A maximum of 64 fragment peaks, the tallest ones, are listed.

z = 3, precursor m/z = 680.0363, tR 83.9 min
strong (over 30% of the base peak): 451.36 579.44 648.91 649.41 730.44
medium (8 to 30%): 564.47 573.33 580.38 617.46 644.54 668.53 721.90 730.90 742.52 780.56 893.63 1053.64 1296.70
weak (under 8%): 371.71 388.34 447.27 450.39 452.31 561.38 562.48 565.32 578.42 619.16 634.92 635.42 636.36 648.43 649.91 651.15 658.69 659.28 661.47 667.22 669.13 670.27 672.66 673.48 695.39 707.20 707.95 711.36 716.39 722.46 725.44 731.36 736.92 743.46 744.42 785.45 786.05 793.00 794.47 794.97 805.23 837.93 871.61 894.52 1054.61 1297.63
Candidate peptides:
* [TMTpro]-LAQYLC[Carbamidomethyl]NEYQK[TMTpro] (confidence 99%)
Calculated monoisotopic mass: 2037.0850 Da | Matched intensity: 64% | Bond coverage: 8 of 10 | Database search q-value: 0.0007 | Precursor neutral mass: 2037.087 Da
Fragment annotation:
451.36  y1
579.44  y2
742.52  y3
871.61  y4
573.33  y6²⁺
711.36  y8²⁺
617.46  b3
780.56  b4
893.63  b5
1053.64  b6
1296.70  b8
648.91  b8²⁺
730.44  b9²⁺
794.47  b10²⁺
561.38  y2-H2O
725.44  y3-NH3
564.47  y6-H2O²⁺
785.45  b10-H2O²⁺
452.31  y1+i
580.38  y2+i
743.46  y3+i
894.52  b5+i
1054.61  b6+i
1297.63  b8+i

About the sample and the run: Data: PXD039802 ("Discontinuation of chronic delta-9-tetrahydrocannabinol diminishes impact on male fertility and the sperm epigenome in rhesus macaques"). Biological source: Macaca mulatta. The proteins had been digested by trypsin. Run on Orbitrap Fusion. MS2 resolution: low (0.5 m/z tolerance).